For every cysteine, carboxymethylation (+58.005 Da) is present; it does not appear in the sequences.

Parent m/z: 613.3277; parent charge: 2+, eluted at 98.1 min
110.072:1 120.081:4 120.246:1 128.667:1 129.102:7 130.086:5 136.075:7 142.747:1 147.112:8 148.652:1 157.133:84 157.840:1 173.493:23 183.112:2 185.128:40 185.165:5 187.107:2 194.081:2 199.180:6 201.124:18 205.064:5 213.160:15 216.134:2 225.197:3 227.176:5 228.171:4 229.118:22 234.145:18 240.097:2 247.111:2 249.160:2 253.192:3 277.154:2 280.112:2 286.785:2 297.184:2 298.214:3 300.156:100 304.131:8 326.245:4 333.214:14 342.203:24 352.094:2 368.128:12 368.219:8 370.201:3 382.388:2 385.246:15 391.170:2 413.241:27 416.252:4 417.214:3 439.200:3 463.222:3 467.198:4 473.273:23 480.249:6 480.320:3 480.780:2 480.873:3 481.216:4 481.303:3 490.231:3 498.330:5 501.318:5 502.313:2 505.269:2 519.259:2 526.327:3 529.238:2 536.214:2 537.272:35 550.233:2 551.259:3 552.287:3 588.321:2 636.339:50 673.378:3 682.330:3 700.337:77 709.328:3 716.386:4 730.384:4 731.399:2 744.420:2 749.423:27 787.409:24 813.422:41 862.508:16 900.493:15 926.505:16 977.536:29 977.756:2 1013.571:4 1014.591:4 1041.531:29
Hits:
- ALDLLYGM[Oxidation]VSK (secure)
Molecular formula: C55H92N12O17S | Monoisotopic mass: 1224.6424 Da | Cleavages seen: 9 of 10 | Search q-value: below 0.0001 | From protein: AP-3 complex subunit delta-1 (AP3D1, O14617) | Taxon: Homo sapiens | Order not shown by the fragments: A1-L2
Peak labels:
y1-H2O 129.10
y1-NH3 130.09
Y immonium 136.08
y1 147.11
a2 157.13
b2 185.13
internal VS 187.11
internal LL-CO 199.18
internal LD-CO 201.12
internal GM[Oxidation] 205.06
y2-H2O 216.13
internal LL 227.18
internal LD 229.12
y2 234.15
internal M[Oxidation]V 247.11
internal LY-CO 249.16
internal LY 277.15
b3 300.16
internal GM[Oxidation]V 304.13
y3 333.21
internal LDL 342.20
internal YGM[Oxidation] 368.13
a4 385.25
b4 413.24
y4-CH4SO 416.25
y4-NH3 463.22
internal YGM[Oxidation]V 467.20
y5-CH4SO 473.27
y4 480.25
internal LYGM[Oxidation] 481.22
a5 498.33
internal DLLY 505.27
y5-H2O 519.26
b5 526.33
y5 537.27
y6-CH4SO 636.34
y6-H2O 682.33
y6 700.34
y7-CH4SO 749.42
y7 813.42
y8-CH4SO 862.51
y8 926.51
y9-CH4SO 977.54
y9 1041.53

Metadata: Organism(s): Homo sapiens. BioID proximity labelling in immortalized human podocytes with BirA-tagged RhoA, Rac1 and Cdc42 baits. Baits cover wild-type, nucleotide-free and constitutively active forms to map interactors of each nucleotide state. Experimental condition: material: immortalized podocytes, streptavidin pulldown. The protease used was trypsin. Acquisition was done on Orbitrap Fusion.